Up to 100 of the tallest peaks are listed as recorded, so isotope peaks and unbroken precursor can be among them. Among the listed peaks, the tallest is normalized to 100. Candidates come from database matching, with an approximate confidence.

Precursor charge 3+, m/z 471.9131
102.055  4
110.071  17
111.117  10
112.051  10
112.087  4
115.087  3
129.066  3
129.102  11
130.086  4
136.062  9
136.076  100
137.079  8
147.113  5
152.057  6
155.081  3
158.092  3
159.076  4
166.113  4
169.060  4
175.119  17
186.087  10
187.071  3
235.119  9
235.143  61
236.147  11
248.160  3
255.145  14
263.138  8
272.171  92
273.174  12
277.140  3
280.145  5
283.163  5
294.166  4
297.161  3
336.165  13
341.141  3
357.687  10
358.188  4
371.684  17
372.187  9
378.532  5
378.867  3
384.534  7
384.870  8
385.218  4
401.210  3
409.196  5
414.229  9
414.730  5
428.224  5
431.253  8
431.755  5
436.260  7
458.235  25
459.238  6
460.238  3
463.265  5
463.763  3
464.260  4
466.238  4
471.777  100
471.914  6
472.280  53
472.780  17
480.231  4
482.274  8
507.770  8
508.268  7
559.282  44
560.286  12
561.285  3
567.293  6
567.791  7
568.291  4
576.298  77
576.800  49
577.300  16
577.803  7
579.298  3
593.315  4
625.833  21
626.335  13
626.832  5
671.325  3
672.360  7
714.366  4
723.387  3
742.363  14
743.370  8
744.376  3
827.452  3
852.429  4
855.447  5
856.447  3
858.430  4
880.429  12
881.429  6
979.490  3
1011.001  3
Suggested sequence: YVHRDALTGEPR
Estimated probability: 99%
Theoretical neutral mass: 1412.7161 Da | Precursor mass error: +1.0 ppm | Intensity explained: 67% | Backbone bonds with an ion: 11 of 11 | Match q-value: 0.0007 | Organism: Caulobacter vibrioides | Residues the ladder does not order: none
Fragment matches: 136.076 immonium Y, 272.171 y2, 576.298 y10++, 235.143 a2, 576.800 y10++ M+1, 559.282 y5, 458.235 y4, 625.833 y11++, 110.071 immonium H, 175.119 y1, 371.684 b6++, 577.300 y10++ M+2, 742.363 b6, 255.145 y2-NH3, 336.165 b5++, 626.335 y11++ M+1, 273.174 y2 M+1, 560.286 y5 M+1, 236.147 a2 M+1, 372.187 b6++ M+1, 743.370 b6 M+1, 263.138 b2, 507.770 y9++, 384.870 y10+++ M+1, 137.079 immonium Y M+1, 384.534 y10+++, 508.268 y9++ M+1, 672.360 y6, 567.791 y10-NH3++, 577.803 y10++ M+3, 567.293 y10-H2O++, 471.914 prec+++, 459.238 y4 M+1, 855.447 b7, 428.224 b7++, 409.196 HRD internal, 626.832 y11++ M+2, 280.145 y5++, 112.087 immonium R-NH3, 466.238 prec-NH3+++, 480.231 HRDA internal, 159.076 TG internal, 294.166 HR internal, 102.055 immonium E, 858.430 y8, 568.291 y10-NH3++ M+1, 714.366 a6, 671.325 b5, 827.452 a7, 460.238 y4 M+2, 561.285 y5 M+2, 158.092 y1-NH3, 401.210 y3, 856.447 b7 M+1, 744.376 b6 M+2, 187.071 DA internal

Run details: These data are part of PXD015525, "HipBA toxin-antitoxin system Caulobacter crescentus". Origin (species): Caulobacter vibrioides NA1000. The sample: strain: NA1000; material: cells; genotype: wild type; time: exponential phase; medium: PYE; extract: SCX fraction, IMAC phosphopeptide enrichment. The proteins were cleaved with trypsin. Instrument used: Q Exactive. Fragmentation used: HCD.